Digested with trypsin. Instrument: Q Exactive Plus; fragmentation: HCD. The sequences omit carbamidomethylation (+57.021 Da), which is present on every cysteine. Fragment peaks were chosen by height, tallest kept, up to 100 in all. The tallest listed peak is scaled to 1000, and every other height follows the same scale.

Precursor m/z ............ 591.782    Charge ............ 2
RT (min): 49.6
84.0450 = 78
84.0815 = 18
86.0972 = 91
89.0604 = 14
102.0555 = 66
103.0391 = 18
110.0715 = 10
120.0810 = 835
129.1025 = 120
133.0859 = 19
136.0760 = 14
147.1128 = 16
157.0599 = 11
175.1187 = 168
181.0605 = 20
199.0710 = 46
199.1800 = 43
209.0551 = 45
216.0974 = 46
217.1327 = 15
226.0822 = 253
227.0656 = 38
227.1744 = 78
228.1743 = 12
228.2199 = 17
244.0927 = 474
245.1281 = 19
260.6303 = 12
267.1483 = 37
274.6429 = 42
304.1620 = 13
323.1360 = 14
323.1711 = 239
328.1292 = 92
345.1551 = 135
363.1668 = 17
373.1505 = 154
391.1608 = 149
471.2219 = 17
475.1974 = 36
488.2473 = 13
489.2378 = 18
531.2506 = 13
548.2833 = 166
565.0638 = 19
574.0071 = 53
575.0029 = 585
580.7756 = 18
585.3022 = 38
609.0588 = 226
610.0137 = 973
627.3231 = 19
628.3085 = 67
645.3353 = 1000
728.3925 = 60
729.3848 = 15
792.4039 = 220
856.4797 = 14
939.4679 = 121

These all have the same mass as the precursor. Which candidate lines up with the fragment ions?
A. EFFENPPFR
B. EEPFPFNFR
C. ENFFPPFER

(C)
Ion matches (b and y): 1 for A, 1 for B and 10 for C.

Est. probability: 0.99
Peaks accounted for: 84.0450 is immonium E-18; 102.0555 is a1; 120.0810 is immonium F; 175.1187 is y1; 216.0974 is a2; 217.1327 is int. FP-28; 226.0822 is b2-18; 227.0656 is b2-17; 244.0927 is b2; 245.1281 is int. FP; 274.6429 is y4^2; 304.1620 is y2; 323.1711 is y5^2; 363.1668 is a3; 373.1505 is b3-18; 391.1608 is b3; 471.2219 is int. PPFE; 531.2506 is y4-17; 548.2833 is y4; 627.3231 is y5-18; 628.3085 is y5-17; 645.3353 is y5; 792.4039 is y6; 939.4679 is y7